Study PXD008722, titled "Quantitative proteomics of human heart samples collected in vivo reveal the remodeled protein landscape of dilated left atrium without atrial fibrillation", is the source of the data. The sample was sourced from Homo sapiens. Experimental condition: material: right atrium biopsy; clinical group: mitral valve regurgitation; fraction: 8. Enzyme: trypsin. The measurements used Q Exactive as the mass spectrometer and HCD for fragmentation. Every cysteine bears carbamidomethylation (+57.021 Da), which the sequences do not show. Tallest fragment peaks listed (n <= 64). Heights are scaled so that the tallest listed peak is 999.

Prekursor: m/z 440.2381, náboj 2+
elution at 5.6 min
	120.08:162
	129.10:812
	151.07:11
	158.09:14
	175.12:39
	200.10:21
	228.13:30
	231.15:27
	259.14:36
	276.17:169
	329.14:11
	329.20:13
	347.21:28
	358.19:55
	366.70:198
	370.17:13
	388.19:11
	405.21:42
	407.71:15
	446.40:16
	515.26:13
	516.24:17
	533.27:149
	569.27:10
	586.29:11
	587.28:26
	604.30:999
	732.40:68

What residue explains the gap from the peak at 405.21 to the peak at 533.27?
The spacing comes out at 128.06. That corresponds to glutamine (Q), residue mass 128.06.

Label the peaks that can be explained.
604.30 [b5], 366.70 [y6^2], 276.17 [b2], 120.08 [Imm-F], 533.27 [y4], 732.40 [y6], 358.19 [y6-NH3^2], 405.21 [y3], 175.12 [y1], 259.14 [b2-NH3], 347.21 [b3], 587.28 [b5-NH3], 200.10 [AQ internal], 516.24 [y4-NH3], 158.09 [y1-NH3], 329.20 [b3-H2O], 515.26 [y4-H2O], 388.19 [y3-NH3], 586.29 [b5-H2O], 329.14 [AQE internal]

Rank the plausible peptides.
{"FKAQETR": "99%"}

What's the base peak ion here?
The peak at m/z 604.30 is the ion b5, which here means the first 5 residues (FKAQE), charge 1+.

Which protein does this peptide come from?
CDGSH iron-sulfur domain-containing protein 3, mitochondrial (CISD3, P0C7P0), residues 87 to 93.